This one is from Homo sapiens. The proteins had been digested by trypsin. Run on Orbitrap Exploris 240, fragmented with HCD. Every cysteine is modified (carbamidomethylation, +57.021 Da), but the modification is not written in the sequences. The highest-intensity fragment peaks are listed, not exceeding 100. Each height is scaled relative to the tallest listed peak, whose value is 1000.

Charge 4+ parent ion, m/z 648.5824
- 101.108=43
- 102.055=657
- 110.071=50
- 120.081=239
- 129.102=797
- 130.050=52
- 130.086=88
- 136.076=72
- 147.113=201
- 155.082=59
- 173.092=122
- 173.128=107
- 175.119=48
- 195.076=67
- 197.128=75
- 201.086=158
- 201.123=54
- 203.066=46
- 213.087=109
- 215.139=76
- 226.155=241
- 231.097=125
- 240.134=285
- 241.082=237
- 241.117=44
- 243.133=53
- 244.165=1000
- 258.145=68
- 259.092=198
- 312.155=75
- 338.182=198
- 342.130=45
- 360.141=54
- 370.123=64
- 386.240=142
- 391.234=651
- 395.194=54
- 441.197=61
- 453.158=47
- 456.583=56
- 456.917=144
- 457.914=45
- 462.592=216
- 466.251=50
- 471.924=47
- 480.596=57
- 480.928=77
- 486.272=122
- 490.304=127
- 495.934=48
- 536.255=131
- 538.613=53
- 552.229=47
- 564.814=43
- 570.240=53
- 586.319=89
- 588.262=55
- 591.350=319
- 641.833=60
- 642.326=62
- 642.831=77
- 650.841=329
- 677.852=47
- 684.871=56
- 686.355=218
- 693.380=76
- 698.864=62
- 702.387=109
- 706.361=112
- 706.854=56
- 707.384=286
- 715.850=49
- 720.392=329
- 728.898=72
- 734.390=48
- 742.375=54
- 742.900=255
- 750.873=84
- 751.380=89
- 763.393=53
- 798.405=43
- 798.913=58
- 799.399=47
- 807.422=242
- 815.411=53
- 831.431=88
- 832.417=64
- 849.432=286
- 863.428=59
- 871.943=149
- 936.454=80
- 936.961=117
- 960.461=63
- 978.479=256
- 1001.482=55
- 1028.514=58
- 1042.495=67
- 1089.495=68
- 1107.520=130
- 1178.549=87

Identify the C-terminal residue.
Residue: lysine (K).

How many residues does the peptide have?
22 residues in total.

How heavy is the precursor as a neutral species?
The m/z less the proton mass (1.00728), all multiplied by 4, is 2590.300 Da.

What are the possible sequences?
KEKPKSDKTEEIAEEEETVFPK - 0.99

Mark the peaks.
a1 101.108, immonium E 102.055, immonium F 120.081, y1-18 129.102, y1-17 130.086, y1 147.113, int. AE-28 173.092, int. TV-28 173.128, int. AE 201.086, int. TV 201.123, int. SD 203.066, int. TE-18 213.087, int. EI-28 215.139, y2-18 226.155, int. TE 231.097, b2-18 240.134, int. EE-18 241.082, b2-17 241.117, int. EI 243.133, y2 244.165, b2 258.145, int. EE 259.092, int. TEE-18 342.130, int. TEE 360.141, b3 386.240, y3 391.234, b12^3 471.924, y4 490.304, b14^3 538.613, b10^2 586.319, y5 591.350, b11-18^2 641.833, b11-17^2 642.326, b11-17^2 13C 642.831, b11^2 650.841, b12-17^2 698.864, y6-18 702.387, b12^2 707.384, y6 720.392, b13-17^2 734.390, b13^2 742.900, b14-17^2 798.913, b14^2 807.422, y7-18 831.431, y7 849.432, b15-17^2 863.428, b15^2 871.943, y8-18 960.461, y8 978.479, b18-18^2 1042.495, y9 1107.520, y10 1178.549

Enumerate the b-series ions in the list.
b2, b3, b10, b11, b12, b13, b14 and b15.

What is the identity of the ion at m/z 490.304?
The ion observed at m/z 490.304 is y4. It represents the last 4 residues (VFPK), charge 1+.

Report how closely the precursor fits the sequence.
Compared with the calculated m/z (648.5826), the error amounts to -0.3 ppm.

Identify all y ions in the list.
y1, y2, y3, y4, y5, y6, y7, y8, y9 and y10.